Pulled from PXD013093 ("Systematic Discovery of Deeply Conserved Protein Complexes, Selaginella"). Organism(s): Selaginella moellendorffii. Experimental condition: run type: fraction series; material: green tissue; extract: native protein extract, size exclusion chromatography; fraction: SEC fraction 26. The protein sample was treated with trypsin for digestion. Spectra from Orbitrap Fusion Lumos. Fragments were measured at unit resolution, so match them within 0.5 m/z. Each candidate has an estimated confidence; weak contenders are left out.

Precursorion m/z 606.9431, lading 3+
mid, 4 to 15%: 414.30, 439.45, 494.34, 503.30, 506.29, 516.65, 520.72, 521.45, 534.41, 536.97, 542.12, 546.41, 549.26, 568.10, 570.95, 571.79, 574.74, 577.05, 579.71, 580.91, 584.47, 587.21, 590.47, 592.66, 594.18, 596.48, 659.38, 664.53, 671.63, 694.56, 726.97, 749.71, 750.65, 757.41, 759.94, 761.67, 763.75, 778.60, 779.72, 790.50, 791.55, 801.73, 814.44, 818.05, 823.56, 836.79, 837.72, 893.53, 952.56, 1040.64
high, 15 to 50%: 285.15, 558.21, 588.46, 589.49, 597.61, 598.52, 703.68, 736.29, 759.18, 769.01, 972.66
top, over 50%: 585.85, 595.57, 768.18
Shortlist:
1. FHEGLTESQMIDHM[Oxidation]K (near certain, 98%)
Modified residues: oxidation on M14 | Elemental formula: C77H119N21O26S2 | Bond coverage: 7 of 14 | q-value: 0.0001 | Stretches of unproven order: F1-H2, G4-L5, T6-E7, S8-Q9, D12-K15
Explained peaks: 285.15 [b2]; 503.30 [y8²⁺]; 546.41 [y4]; 558.21 [y14³⁺ or b14³⁺]; 584.47 [b5]; 659.38 [y5]; 703.68 [y12²⁺]; 768.18 [y13²⁺]; 790.50 [y6]; 791.55 [y6 isotope]; 814.44 [b7]